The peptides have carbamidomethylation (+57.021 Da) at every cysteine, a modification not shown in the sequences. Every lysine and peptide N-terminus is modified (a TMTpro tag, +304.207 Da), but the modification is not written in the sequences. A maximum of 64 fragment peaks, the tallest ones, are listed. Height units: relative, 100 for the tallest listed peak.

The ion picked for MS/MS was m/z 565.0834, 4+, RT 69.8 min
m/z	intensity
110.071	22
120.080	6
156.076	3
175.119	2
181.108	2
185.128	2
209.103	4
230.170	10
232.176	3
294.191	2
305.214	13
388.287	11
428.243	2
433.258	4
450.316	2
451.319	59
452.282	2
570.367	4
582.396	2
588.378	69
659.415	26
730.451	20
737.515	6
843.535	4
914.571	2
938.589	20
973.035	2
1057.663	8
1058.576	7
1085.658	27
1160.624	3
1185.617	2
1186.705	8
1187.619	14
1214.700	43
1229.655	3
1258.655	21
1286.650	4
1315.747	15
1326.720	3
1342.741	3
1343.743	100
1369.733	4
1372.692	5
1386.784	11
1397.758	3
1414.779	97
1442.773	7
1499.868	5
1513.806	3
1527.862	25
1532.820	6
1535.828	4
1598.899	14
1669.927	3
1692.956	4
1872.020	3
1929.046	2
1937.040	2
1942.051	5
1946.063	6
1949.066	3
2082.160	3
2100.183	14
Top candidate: KSNFEEALAAHK
Conf.: 0.99
Close rivals: n/a
Modified residues: only the fixed ones
Molecular formula: C83[13C]21H168N20[15N]6O28
Calculated mass: 2256.3048 Da
Precursor mass error: -0.1 ppm
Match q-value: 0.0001
Species: Mus musculus
Order not shown by the fragments: S2-N3
Interpreted peaks: [(1343.743, "b6"), (1414.779, "b7"), (588.378, "y2"), (451.319, "y1"), (1214.700, "b5"), (1085.658, "b4"), (659.415, "y3"), (1527.862, "b8"), (110.071, "imm. H"), (730.451, "y4"), (938.589, "b3"), (1315.747, "a6"), (1598.899, "b9"), (305.214, "tag ion"), (1386.784, "a7"), (1186.705, "a5"), (1057.663, "a4"), (737.515, "b1"), (120.080, "imm. F"), (1499.868, "a8"), (209.103, "int AH"), (843.535, "y5"), (570.367, "y2-H2O"), (1326.720, "b6-NH3"), (1669.927, "b10"), (1397.758, "b7-NH3"), (914.571, "y6"), (181.108, "int AH-CO"), (185.128, "int AL")]

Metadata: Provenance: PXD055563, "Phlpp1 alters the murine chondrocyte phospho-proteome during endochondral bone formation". The sample was taken from Mus musculus. Experimental condition: material: chondrocytes; extract: total protein (unenriched); fraction: 12. The protein sample was treated with trypsin for digestion. Instrument for these spectra: Orbitrap Fusion Lumos.